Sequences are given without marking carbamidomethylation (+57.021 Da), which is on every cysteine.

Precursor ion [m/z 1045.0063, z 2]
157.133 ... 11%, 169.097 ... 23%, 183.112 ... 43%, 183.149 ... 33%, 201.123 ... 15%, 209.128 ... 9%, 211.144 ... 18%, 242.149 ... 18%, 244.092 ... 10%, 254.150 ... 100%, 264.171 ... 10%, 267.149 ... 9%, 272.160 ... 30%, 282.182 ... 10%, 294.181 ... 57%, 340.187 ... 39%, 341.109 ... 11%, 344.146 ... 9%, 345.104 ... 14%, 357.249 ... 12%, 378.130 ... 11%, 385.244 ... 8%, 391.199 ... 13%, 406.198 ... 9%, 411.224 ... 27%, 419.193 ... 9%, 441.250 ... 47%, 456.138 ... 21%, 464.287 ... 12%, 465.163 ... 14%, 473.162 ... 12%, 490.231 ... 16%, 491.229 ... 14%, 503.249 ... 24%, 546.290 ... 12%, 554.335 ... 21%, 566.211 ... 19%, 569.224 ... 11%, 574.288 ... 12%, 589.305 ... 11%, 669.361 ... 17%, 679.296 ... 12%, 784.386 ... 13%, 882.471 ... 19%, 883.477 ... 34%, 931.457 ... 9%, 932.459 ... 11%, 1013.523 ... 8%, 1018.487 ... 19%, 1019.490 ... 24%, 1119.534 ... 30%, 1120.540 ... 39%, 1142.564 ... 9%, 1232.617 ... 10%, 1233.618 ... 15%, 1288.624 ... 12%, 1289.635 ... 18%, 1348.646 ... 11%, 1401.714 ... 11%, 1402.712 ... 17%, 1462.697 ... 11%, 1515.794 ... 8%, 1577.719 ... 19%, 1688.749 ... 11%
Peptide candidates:
* LSALQDNDITSFDDIFFK [secure, 99%]
Modified residues: none
Monoisotopic mass: 2088.0052 Da
Precursor error: -3.4 ppm
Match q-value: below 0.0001
Measured neutral mass: 2087.998 Da
Order taken from the database: L1-S2, Q5-D8, F17-K18
Marked peaks: 294.181 y2, 441.250 y3, 554.335 y4, 669.361 y5, 784.386 y6, 931.457 y7, 1018.487 y8, 1119.534 y9, 1232.617 y10, 201.123 b2, 272.160 b3, 385.244 b4, 183.112 b2-H2O, 254.150 b3-H2O, 357.249 a4, 344.146 int DDI, 345.104 int DND, 378.130 int FDD, 465.163 int SFDD, 473.162 int QDND, 1120.540 y9 13C, 1233.618 y10 13C

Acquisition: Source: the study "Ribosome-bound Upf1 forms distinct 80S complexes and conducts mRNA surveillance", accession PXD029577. The material is from Saccharomyces cerevisiae. Recorded for this sample: method: Orbitrap Fusion Lumos, C-terminal FLAG tag dataset. Enzyme used for proteolysis: trypsin.